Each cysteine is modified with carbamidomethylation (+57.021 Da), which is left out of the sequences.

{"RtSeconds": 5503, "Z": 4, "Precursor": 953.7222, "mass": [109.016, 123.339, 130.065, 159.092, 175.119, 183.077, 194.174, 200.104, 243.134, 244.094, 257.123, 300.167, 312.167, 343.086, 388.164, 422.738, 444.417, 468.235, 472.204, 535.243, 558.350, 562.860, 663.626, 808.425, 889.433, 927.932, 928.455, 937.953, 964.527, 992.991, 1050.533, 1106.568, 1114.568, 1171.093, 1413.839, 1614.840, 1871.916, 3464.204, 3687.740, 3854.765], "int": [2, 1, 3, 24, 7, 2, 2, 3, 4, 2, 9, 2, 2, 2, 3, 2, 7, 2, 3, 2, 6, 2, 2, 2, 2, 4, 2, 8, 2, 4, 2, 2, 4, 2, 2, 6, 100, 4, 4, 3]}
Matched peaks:
175.119,y1
558.350,y4
1614.840,y14
1871.916,y16
992.991,y17(2+)
200.104,b2
257.123,b3
388.164,b4
183.077,b2-NH3
243.134,internal-LE
244.094,internal-DQ
472.204,internal-PTSAD
159.092,imm. W
Best hit: AQGMPTSADIADQWLELIPCGWSAEQVALDNLRR
Reliability: 0.60

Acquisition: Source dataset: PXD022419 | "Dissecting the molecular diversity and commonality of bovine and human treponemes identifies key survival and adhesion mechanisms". Sample details: material: cell pellet. Digest: trypsin. Acquisition instrument: Q Exactive.